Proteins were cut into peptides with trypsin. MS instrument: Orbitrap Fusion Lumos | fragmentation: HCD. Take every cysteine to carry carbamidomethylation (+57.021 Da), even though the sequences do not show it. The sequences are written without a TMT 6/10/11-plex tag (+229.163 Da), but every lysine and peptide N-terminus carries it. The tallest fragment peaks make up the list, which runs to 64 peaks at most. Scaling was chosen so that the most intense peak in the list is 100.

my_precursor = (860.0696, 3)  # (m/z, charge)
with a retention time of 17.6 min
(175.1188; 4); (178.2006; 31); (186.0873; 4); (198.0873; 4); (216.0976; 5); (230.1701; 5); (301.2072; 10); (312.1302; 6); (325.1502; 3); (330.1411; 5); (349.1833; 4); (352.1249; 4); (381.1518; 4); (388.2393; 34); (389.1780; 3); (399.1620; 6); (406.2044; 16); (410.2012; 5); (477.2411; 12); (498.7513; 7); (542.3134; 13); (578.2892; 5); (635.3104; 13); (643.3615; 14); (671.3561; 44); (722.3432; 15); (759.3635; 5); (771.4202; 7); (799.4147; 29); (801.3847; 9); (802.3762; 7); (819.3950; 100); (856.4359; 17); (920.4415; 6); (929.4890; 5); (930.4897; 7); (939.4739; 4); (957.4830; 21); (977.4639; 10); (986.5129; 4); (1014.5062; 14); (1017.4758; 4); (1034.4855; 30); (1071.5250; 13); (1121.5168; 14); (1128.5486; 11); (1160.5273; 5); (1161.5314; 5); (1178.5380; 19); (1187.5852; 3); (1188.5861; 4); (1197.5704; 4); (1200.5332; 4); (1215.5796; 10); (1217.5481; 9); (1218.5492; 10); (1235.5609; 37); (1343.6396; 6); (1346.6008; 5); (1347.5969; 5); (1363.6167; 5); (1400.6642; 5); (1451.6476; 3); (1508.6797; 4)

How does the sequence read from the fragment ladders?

Precursor m/z 860.0696 at 3+ works out to 2577.187 Da neutral mass.

The y-ion series, read from the C-terminus, with a start of 19.018 (water plus a proton):
y1 175.1188: +156.1010 = R
y3 349.1833: +174.0645 = possibly S + S
y4 406.2044: +57.0211 = G
y5 477.2411: +71.0367 = A
y6 578.2892: +101.0481 = T
y7 635.3104: +57.0212 = G
y8 722.3432: +87.0328 = S
y9 819.3950: +97.0518 = P
y10 920.4415: +101.0465 = T
y11 977.4639: +57.0224 = G
y12 1034.4855: +57.0216 = G
y13 1121.5168: +87.0313 = S
y14 1178.5380: +57.0212 = G
y15 1235.5609: +57.0229 = G
y16 1363.6167: +128.0558 = Q
The gap from the last y ion to the whole peptide (MH+) is 1214.58, which corresponds to a gap (residues unknown)

b ions read from the N-terminal end; the starting point is a proton (1.007):
b1 301.2072: +300.1999 = A with the terminal +229.16
b2 388.2393: +87.0321 = S
b4 542.3134: +154.0741 = a mass that would fit G + P
b5 671.3561: +129.0427 = E
b6 799.4147: +128.0586 = Q
b7 856.4359: +57.0212 = G
b8 957.4830: +101.0471 = T
b9 1014.5062: +57.0232 = G
b10 1071.5250: +57.0188 = G
b11 1128.5486: +57.0236 = G
b12 1215.5796: +87.0310 = S
b13 1343.6396: +128.0600 = Q
b14 1400.6642: +57.0246 = G

Reading, N- to C-terminus: AS<gap 154.0741>EQGTGGGSQGGSGGTPSGTAG<gap 174.0645>R (unresolved stretches are given as masses).

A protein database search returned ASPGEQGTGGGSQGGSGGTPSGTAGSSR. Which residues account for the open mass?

PG weighs 154.074, for the gap of 154.0741.
SS weighs 174.064, for the gap of 174.0645.
Whole peptide: calculated 2577.185 Da, measured 2577.187.

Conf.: confident, 99%
Identified fragments:
- y(1), 175.1188
- internal-QG, 186.0873
- internal-SQ-H2O, 198.0873
- internal-SQ, 216.0976
- whole tag, 230.1701
- b(1), 301.2072
- internal-GGSQ, 330.1411
- y(3), 349.1833
- b(2), 388.2393
- y(4)-NH3, 389.1780
- y(4), 406.2044
- y(9) 2+, 410.2012
- y(5), 477.2411
- b(4), 542.3134
- y(6), 578.2892
- y(7), 635.3104
- a(5), 643.3615
- b(5), 671.3561
- y(8), 722.3432
- a(6), 771.4202
- b(6), 799.4147
- y(9)-H2O, 801.3847
- y(9)-NH3, 802.3762
- y(9), 819.3950
- b(7), 856.4359
- y(10), 920.4415
- a(8), 929.4890
- b(8)-H2O, 939.4739
- b(8), 957.4830
- y(11), 977.4639
- a(9), 986.5129
- b(9), 1014.5062
- y(12), 1034.4855
- b(10), 1071.5250
- y(13), 1121.5168
- b(11), 1128.5486
- y(14)-H2O, 1160.5273
- y(14)-H2O 13C, 1161.5314
- y(14), 1178.5380
- a(12), 1187.5852
- a(12) 13C, 1188.5861
- b(12)-H2O, 1197.5704
- b(12), 1215.5796
- y(15)-H2O, 1217.5481
- y(15)-H2O 13C, 1218.5492
- y(15), 1235.5609
- b(13), 1343.6396
- y(16)-NH3, 1346.6008
- y(16)-NH3 13C, 1347.5969
- y(16), 1363.6167
- b(14), 1400.6642